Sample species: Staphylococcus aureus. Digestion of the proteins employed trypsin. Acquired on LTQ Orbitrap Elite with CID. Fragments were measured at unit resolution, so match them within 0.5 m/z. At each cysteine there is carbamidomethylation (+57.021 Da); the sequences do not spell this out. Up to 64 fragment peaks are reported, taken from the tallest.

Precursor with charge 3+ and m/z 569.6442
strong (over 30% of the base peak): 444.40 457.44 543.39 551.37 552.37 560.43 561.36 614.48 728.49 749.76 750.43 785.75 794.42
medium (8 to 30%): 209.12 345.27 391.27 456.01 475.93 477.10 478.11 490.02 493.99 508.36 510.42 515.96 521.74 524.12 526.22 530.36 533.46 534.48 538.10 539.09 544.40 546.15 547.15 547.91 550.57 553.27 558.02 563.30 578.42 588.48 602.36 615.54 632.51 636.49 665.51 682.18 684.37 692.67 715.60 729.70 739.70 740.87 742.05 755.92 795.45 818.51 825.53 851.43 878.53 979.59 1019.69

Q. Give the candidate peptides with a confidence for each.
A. HADIDLEGKNAVVIGR
Confidence: 0.99

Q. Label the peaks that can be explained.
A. 552.37 = b5, 749.76 = y14(2+), 785.75 = y15(2+), 728.49 = y7, 457.44 = y9(2+), 794.42 = b7, 444.40 = y4, 543.39 = y5, 614.48 = y6, 578.42 = y11(2+), 692.67 = y13(2+), 665.51 = b6, 553.27 = b5 M+1, 795.45 = b7 M+1, 851.43 = b8, 544.40 = y5 M+1, 345.27 = y3, 979.59 = b9, 209.12 = b2, 632.51 = b12(2+), 682.18 = b13(2+), 615.54 = y6 M+1

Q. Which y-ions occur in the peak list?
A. y3, y4, y5, y6, y7, y9, y11, y13, y14 and y15.